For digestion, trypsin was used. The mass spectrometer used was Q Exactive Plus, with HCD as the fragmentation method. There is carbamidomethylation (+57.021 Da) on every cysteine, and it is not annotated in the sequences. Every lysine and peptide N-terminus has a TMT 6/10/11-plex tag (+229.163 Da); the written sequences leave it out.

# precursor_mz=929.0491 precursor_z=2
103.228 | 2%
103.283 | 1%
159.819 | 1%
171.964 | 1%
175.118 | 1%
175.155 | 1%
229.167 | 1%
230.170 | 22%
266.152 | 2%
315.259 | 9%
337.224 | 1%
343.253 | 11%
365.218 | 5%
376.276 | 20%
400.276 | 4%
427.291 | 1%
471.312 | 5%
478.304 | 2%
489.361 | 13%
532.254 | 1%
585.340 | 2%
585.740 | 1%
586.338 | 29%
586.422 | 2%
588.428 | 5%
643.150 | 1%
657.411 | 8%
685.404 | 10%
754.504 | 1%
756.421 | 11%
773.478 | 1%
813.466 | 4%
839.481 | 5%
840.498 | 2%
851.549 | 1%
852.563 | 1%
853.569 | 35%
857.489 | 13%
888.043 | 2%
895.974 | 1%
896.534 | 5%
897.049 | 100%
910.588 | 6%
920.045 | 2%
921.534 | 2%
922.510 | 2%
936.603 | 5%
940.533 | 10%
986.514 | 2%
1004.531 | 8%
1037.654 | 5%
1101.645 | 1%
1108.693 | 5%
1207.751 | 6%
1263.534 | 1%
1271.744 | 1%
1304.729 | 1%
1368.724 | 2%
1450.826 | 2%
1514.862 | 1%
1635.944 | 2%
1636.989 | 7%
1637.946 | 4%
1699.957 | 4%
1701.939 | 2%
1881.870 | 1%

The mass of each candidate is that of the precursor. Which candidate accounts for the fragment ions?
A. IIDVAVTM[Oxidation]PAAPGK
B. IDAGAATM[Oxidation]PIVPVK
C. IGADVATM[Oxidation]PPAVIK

Pick C, IGADVATM[Oxidation]PPAVIK.

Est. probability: 99%
Assigned peaks: p-64^2 (897.049); y6 (853.569); b4 (586.338); whole tag (230.170); y1 (376.276); b7 (857.489); y2 (489.361); b1 (343.253); b5 (685.404); b8-64 (940.533); a1 (315.259); a5 (657.411); b8 (1004.531); y10-64 (1207.751); y7-64 (936.603); y8-64 (1037.654); PPAV internal (365.218); b3 (471.312); y9-64 (1108.693); b7-18 (839.481); y3 (588.428); b2 (400.276); PPAVI internal (478.304); b8-18 (986.514); p-18^2 (920.045); b12 (1368.724); PPA internal (266.152); y13 (1514.862); y8 (1101.645); y10 (1271.744)